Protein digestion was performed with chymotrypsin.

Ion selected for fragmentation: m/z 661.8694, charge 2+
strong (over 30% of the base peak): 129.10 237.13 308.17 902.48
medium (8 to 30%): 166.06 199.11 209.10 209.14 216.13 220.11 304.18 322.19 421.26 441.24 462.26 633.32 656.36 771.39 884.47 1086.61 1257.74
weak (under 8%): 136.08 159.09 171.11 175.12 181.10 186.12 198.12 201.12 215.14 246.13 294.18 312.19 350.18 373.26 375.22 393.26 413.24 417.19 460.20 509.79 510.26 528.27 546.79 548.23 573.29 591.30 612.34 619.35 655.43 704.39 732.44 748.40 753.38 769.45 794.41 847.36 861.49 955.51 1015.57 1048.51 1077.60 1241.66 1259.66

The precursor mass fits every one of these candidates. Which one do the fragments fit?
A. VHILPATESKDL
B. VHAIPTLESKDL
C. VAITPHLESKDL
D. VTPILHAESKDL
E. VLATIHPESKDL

B

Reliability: high
Peak identities: 375.22 = y3, 462.26 = y4, 591.30 = y5, 704.39 = y6, 902.48 = y8, 1015.57 = y9, 1086.61 = y10, 612.34 = y11^2, 237.13 = b2, 308.17 = b3, 421.26 = b4, 619.35 = b6, 732.44 = b7, 861.49 = b8, 573.29 = y5-18, 884.47 = y8-18, 209.14 = a2, 393.26 = a4, 171.11 = int PT-28, 181.10 = int PT-18, 198.12 = int SK-18, 199.11 = int PT, 209.10 = int HA, 215.14 = int TL, 216.13 = int SK, 294.18 = int IPT-18, 312.19 = int IPT, 322.19 = int HAI, 441.24 = int PTLE, 460.20 = int ESKD, 528.27 = int PTLES, 656.36 = int PTLESK